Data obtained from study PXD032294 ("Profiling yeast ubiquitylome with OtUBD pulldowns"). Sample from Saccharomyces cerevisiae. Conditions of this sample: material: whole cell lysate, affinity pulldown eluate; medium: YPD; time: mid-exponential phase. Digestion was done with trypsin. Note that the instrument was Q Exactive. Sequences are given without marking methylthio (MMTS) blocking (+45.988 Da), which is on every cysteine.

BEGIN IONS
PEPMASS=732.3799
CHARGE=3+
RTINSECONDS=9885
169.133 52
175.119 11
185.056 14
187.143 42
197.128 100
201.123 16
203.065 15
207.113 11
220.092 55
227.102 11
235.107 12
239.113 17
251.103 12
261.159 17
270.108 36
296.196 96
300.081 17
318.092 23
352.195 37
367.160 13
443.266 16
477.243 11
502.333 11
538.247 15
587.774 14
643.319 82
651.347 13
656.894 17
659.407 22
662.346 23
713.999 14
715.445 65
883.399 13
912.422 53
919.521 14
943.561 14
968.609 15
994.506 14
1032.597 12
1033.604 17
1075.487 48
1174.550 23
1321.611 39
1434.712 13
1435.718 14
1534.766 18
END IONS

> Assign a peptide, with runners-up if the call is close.
THLYQPGDYVFLVPVVFSN
How sure: 99%

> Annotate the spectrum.
203.065 y2-NH3, 220.092 y2, 239.113 b2, 270.108 int PGD, 296.196 int VPV, 352.195 b3, 367.160 y3, 443.266 int PVVF, 538.247 b9^2, 587.774 b10^2, 643.319 b5, 662.346 y6, 912.422 b8, 1075.487 b9, 1174.550 b10, 1321.611 b11, 1434.712 b12, 1435.718 b12+i, 1534.766 y14-H2O

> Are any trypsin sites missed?
No site was missed.

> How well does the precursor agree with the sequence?
Theoretical m/z = 732.3772, thus error = +3.6 ppm.